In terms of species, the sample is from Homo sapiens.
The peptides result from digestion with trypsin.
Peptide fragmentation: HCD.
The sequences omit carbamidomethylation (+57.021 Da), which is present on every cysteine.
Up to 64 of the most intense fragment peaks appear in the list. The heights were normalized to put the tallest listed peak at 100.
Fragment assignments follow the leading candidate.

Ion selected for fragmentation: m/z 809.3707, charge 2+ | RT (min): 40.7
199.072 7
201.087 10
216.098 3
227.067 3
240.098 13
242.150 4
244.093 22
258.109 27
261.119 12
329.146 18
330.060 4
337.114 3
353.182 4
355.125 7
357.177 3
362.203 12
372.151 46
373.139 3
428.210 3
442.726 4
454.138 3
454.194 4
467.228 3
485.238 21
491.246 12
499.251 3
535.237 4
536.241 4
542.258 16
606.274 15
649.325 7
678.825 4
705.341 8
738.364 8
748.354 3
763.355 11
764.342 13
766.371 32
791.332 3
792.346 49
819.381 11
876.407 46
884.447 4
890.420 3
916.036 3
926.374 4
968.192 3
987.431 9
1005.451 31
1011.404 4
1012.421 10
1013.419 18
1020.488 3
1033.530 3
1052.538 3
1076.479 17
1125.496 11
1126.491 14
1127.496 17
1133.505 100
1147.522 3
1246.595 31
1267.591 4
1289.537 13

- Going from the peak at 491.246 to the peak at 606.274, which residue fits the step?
  Spacing 115.028 -> aspartate (D), residue mass 115.027.

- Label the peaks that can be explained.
  362.203 (y3), 491.246 (y4), 606.274 (y5), 705.341 (y6), 819.381 (y7), 876.407 (y8), 1005.451 (y9), 1076.479 (y10), 1133.505 (y11), 1246.595 (y12), 244.093 (b2), 372.151 (b3), 485.238 (b4), 542.258 (b5), 1127.496 (b11), 987.431 (y9-H2O), 678.825 (y13-H2O++), 355.125 (b3-NH3), 467.228 (b4-H2O), 216.098 (a2), 201.087 (int(AE)), 240.098 (int(EQ-H2O)), 242.150 (int(QL)), 258.109 (int(EQ)), 329.146 (int(NVD))

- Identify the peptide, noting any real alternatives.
  (+43.01)-AEQLGAEGNVDESQK
Estimated confidence: very strong, 99%
Not ruled out: none found

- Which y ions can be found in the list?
  y3, y4, y5, y6, y7, y8, y9, y10, y11 and y12.